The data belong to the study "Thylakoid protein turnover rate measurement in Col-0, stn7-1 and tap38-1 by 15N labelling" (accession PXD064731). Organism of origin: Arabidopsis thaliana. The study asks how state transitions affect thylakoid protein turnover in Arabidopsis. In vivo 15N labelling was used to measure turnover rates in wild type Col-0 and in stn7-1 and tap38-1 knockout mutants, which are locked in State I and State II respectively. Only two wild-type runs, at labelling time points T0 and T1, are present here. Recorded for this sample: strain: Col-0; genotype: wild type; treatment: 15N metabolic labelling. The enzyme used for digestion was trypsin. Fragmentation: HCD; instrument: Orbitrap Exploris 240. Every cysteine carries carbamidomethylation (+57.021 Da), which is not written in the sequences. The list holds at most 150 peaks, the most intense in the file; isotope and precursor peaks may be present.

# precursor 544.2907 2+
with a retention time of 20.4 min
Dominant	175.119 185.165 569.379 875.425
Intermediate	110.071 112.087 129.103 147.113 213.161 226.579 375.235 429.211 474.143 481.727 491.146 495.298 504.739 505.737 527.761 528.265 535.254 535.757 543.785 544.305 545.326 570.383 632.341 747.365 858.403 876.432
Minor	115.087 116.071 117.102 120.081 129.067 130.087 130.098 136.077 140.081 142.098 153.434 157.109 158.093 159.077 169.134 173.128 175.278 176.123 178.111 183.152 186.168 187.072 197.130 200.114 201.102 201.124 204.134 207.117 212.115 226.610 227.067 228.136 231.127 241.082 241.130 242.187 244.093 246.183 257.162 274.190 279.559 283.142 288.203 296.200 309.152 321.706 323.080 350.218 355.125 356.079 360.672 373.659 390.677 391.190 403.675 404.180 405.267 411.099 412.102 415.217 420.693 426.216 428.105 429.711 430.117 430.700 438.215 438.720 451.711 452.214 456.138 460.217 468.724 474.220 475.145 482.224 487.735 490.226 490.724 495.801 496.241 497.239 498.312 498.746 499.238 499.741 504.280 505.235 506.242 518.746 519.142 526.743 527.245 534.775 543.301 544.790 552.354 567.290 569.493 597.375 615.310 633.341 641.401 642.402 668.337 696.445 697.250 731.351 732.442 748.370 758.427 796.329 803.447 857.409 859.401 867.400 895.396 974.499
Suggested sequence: LVQDQESLR
Estimated probability: 99%
Modified residues: none; Monoisotopic mass: 1086.5669 Da; Explained intensity: 30%; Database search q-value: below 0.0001; Neutral mass: 1086.567 Da
Fragment assignments:
ion	m/z
imm. R-17	112.087
y1-18	157.109
y1-17	158.093
y1	175.119
y1 isotope	176.123
a2	185.165
a2 isotope	186.168
b2	213.161
y2	288.203
y3	375.235
y7-18^2	429.211
y7-18^2 isotope	429.711
y7^2	438.215
y7^2 isotope	438.720
y4	504.280
y5-17	615.310
y5	632.341
y5 isotope	633.341
y6	747.365
y6 isotope	748.370
y7-18	857.409
y7-17	858.403
y7-17 isotope	859.401
y7	875.425
y7 isotope	876.432
y8	974.499